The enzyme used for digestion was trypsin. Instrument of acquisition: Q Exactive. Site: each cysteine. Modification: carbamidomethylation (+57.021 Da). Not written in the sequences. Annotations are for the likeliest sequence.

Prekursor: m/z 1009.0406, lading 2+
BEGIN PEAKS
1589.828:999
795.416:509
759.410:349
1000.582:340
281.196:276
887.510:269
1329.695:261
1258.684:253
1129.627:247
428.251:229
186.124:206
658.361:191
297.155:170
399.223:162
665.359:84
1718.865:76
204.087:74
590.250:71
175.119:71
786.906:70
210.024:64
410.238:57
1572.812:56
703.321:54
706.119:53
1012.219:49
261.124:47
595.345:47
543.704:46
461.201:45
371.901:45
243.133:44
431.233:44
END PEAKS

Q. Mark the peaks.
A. 175.119 (y1), 431.233 (y3), 658.361 (y5), 887.510 (y7), 1000.582 (y8), 1129.627 (y9), 1329.695 (y11), 665.359 (y11++), 1589.828 (y13), 795.416 (y13++), 1718.865 (y14), 186.124 (b2), 428.251 (b4), 759.410 (b7), 1258.684 (b11), 1572.812 (y13-NH3), 786.906 (y13-NH3++), 281.196 (b3-H2O), 410.238 (b4-H2O), 243.133 (int(LE)), 261.124 (int(PY)), 461.201 (int(EPYA))

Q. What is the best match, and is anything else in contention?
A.
  GKLEPYAEEIKTQVQQR (99%)

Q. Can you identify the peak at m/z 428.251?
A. The peak at m/z 428.251 comes from b4, that is, the first 4 residues (GKLE), charge 1+.

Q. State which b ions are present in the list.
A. b2, b4, b7 and b11.